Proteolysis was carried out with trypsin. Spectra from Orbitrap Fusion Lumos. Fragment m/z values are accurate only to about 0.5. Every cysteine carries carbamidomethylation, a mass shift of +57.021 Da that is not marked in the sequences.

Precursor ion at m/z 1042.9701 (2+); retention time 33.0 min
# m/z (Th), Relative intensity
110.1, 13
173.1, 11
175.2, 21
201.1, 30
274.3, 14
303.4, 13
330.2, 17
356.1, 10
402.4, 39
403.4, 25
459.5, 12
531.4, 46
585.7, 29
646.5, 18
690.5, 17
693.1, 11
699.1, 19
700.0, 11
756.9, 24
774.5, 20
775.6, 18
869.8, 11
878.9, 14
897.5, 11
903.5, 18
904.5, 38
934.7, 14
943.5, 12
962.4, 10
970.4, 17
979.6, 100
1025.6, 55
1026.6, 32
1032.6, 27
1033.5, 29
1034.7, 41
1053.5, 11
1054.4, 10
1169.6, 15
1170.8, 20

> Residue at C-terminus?
Lysine, written K.

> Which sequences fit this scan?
{"AEEEDDNLHEEKDEVRK": "firm, 99%"}

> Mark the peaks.
110.1 imm H, 173.1 a2, 201.1 b2, 303.4 y2, 330.2 b3, 402.4 y3, 531.4 y4, 646.5 y5, 699.1 y11²⁺, 774.5 y6, 903.5 y7, 1032.6 y8, 1053.5 b9, 1169.6 y9

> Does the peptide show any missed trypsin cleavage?
The enzyme failed to cut after K12 and R16, giving a count of 2.